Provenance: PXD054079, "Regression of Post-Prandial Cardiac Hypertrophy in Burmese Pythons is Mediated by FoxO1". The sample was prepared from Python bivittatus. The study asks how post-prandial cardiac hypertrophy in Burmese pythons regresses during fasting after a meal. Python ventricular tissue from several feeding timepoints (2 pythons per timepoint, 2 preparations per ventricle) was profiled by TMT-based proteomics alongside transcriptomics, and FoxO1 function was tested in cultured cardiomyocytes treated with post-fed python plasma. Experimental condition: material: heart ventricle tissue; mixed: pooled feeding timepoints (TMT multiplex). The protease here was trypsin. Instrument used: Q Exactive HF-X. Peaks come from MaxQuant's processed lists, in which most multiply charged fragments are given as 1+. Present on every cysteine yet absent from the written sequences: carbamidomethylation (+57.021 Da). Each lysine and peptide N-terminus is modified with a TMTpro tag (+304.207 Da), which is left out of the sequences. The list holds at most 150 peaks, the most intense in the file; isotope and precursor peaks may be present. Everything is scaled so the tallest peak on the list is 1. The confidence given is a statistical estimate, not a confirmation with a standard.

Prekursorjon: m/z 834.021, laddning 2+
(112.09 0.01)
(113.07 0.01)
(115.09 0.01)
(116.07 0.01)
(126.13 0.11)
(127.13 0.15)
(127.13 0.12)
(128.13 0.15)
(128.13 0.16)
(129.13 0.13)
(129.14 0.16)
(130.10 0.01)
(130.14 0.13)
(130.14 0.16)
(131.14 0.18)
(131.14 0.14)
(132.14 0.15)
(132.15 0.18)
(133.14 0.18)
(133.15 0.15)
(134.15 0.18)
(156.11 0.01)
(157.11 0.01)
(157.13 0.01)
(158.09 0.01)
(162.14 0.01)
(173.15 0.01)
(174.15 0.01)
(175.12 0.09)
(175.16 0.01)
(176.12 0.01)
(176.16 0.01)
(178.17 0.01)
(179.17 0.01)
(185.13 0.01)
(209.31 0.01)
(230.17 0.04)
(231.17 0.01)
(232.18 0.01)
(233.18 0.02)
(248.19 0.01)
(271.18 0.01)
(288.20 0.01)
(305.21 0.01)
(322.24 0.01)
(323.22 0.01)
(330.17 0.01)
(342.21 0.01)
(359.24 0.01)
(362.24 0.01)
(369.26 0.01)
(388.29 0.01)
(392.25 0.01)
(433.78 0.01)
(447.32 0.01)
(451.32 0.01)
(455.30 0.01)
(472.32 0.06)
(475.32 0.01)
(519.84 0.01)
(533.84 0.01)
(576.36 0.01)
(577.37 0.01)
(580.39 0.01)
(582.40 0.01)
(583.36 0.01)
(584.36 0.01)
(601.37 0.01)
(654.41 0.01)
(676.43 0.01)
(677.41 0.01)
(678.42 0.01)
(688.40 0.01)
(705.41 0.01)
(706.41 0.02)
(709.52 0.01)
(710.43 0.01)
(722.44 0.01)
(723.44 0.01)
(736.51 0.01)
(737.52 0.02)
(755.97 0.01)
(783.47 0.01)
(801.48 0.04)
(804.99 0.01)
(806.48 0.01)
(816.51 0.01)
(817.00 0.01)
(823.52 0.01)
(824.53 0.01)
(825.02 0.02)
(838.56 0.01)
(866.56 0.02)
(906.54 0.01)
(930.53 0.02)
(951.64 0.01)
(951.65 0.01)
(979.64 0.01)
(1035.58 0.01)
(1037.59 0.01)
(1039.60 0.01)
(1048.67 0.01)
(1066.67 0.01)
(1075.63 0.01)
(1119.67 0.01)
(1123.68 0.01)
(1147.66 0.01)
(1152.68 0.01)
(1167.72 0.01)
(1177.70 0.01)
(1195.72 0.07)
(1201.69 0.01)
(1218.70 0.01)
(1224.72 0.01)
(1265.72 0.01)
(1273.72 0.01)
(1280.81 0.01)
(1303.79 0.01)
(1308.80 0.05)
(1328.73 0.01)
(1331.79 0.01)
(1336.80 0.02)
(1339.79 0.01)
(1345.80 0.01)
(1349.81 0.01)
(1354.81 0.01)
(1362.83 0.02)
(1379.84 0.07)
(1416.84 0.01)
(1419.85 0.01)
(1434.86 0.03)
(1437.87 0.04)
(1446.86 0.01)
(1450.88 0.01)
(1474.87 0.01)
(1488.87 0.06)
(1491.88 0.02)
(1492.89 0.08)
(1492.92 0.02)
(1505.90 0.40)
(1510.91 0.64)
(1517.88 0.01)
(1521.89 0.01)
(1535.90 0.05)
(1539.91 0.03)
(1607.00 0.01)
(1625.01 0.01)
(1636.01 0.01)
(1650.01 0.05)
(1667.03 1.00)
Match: KELSEIALR
ID confidence: 0.99
Lower-ranked matches: none
Monoisotopic mass: 1666.0275 Da
Explained intensity: 68%
Bond coverage: 8 of 8
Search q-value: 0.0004
Protein match: Fructose-bisphosphate aldolase (ALDOA, A0A9F2MXU9)
Position in protein: 14-22
Organism: Python bivittatus
Observed mass: 1666.027 Da
Order not fixed by the main ion series: none
Peak annotations:
112.09 → immonium R-NH3
126.13 → reporter
127.13 → reporter
127.13 → reporter
128.13 → reporter
128.13 → reporter
129.13 → reporter
129.14 → reporter
130.14 → reporter
130.14 → reporter
131.14 → reporter
131.14 → reporter
132.14 → reporter
132.15 → reporter
133.14 → reporter
133.15 → reporter
134.15 → reporter
157.11 → y1-H2O
158.09 → y1-NH3
175.12 → y1
176.12 → y1 M+1
271.18 → y2-NH3
288.20 → y2
305.21 → cleaved tag
342.21 → y3-NH3
359.24 → y3
455.30 → y4-NH3
472.32 → y4
533.84 → b4++
583.36 → y5-H2O
601.37 → y5
688.40 → y6
709.52 → a1
737.52 → b1
783.47 → y7-H2O
801.48 → y7
825.02 → precursor-H2O++
838.56 → a2
866.56 → b2
930.53 → y8
951.65 → a3
979.64 → b3
1048.67 → b4-H2O
1066.67 → b4
1167.72 → a5
1177.70 → b5-H2O
1195.72 → b5
1280.81 → a6
1308.80 → b6
1379.84 → b7
1492.92 → b8
1667.03 → precursor